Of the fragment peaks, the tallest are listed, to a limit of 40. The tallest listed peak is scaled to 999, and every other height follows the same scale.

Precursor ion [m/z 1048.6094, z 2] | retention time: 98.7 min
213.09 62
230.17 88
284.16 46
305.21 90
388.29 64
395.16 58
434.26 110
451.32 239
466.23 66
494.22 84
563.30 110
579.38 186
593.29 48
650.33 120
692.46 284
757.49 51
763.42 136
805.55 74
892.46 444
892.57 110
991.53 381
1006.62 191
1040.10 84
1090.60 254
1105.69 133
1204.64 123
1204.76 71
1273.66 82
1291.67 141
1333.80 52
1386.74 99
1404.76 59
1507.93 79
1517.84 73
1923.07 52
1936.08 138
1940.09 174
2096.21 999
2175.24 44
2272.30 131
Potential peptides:
1) [TMTpro]-EESLEVVNSILQK[TMTpro] - 99%
Mods: a TMTpro tag on the N-terminus and a TMTpro tag on K13
Precursor mass error: +1.0 ppm
Intensity explained: 80%
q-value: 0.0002
From protein: 5'-nucleotidase (Nt5c3a, A6K120)
Observed mass: 2095.204 Da
Residues the ladder does not order: none
Interpreted peaks: 305.21 (cleaved tag), 434.26 (b1), 451.32 (y1), 563.30 (b2), 579.38 (y2), 650.33 (b3), 692.46 (y3), 763.42 (b4), 805.55 (y4), 892.46 (b5), 892.57 (y5), 991.53 (b6), 1006.62 (y6), 1040.10 (p-NH3++), 1090.60 (b7), 1105.69 (y7), 1204.64 (b8), 1204.76 (y8), 1273.66 (b9-H2O), 1291.67 (b9), 1333.80 (y9), 1386.74 (b10-H2O), 1404.76 (b10), 1517.84 (b11), 2096.21 (p)

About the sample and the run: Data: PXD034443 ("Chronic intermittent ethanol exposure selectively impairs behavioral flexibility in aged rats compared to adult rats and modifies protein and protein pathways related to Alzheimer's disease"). The sample was sourced from Rattus norvegicus. Recorded for this sample: material: hippocampus; time: young adult (8 weeks old at start); tmt mix: ethanol gavage and water gavage rats; fraction: 6. Enzyme used for proteolysis: trypsin. Data acquired on Q Exactive HF.